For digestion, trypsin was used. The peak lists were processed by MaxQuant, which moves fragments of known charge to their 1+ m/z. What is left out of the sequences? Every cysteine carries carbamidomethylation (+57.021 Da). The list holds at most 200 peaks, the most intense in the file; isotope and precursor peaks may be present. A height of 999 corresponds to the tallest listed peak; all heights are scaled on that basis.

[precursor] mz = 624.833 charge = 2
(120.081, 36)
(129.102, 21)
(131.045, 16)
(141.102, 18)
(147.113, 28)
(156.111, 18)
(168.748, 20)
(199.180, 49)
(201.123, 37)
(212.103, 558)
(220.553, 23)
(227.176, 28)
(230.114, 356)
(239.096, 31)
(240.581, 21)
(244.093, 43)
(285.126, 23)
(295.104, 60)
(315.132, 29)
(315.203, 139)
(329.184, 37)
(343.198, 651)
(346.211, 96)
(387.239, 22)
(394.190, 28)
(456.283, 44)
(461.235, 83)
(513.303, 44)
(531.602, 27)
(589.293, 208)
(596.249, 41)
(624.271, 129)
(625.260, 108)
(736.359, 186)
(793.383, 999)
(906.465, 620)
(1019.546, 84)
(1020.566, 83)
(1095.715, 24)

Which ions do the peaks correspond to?
147.113 is y1 +K, 346.211 is y3 +QA, 461.235 is y4 +D, 589.293 is y6 +GA, 736.359 is y7 +F, 793.383 is y8 +G, 906.465 is y9 +L, 1019.546 is y10 +I, 131.045 is b1 +(+43.01)-S, 230.114 is b2 +V, 343.198 is b3 +I, 456.283 is b4 +L, 513.303 is b5 +G, 129.102 is y1-H2O, 201.123 is y2-NH3, 329.184 is y3-NH3, 212.103 is b2-H2O, 315.203 is a3, 199.180 is int(IL-CO), 227.176 is int(IL), 244.093 is int(DQ), 315.132 is int(ADQ), 120.081 is immonium F

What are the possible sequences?
(+43.01)-SVILGFGADQAK
Estimated confidence: highly likely, 90%